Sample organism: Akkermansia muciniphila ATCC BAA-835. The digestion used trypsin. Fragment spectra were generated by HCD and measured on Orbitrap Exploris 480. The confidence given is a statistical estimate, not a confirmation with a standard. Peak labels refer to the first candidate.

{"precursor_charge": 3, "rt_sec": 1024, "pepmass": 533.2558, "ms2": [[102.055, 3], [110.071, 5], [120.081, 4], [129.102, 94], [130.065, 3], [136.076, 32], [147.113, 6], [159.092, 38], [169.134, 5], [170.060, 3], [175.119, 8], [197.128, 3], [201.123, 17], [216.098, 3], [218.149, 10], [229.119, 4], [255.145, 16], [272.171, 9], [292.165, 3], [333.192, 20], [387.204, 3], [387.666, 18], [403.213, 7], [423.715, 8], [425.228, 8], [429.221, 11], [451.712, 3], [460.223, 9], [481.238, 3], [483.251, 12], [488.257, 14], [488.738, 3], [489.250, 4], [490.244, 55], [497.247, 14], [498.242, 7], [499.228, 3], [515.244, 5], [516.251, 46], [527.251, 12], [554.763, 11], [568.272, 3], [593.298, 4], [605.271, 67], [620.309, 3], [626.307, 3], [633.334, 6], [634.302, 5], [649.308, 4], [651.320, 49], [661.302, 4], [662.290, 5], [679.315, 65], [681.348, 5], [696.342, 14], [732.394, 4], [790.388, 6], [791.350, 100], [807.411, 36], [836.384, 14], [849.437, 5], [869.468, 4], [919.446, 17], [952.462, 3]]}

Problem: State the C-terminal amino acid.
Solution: Arginine, i.e. R.

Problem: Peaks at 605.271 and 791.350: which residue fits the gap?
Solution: The difference is 186.079, which corresponds to tryptophan (W), residue mass 186.079.

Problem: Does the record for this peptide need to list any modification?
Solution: No modification to report.

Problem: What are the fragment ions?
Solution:
136.076,imm. Y
159.092,imm. W
175.119,y_1
216.098,int. TN
255.145,y_2-NH3
272.171,y_2
292.165,int. YK
387.666,y_6-NH3++
403.213,y_3
429.221,b_4
451.712,y_7-NH3++
460.223,y_7++
488.257,a_5
488.738,b_8-NH3++
490.244,y_4
497.247,b_8++
498.242,b_5-H2O
499.228,b_5-NH3
516.251,b_5
527.251,parent-H2O+++
554.763,b_9++
605.271,y_5
651.320,a_6
661.302,b_6-H2O
662.290,b_6-NH3
679.315,b_6
790.388,b_7-NH3
791.350,y_6
807.411,b_7
919.446,y_7

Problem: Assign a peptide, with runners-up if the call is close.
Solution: {"RGTNSYKWDSMPR": "very high"}

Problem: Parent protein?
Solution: cysteine-S-conjugate beta-lyase (Amuc_1798, B2UN05), residues 12 to 24.

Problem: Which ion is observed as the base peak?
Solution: Ion: y_6. m/z: 791.350. Corresponds to the last 6 residues (WDSMPR), charge 1+.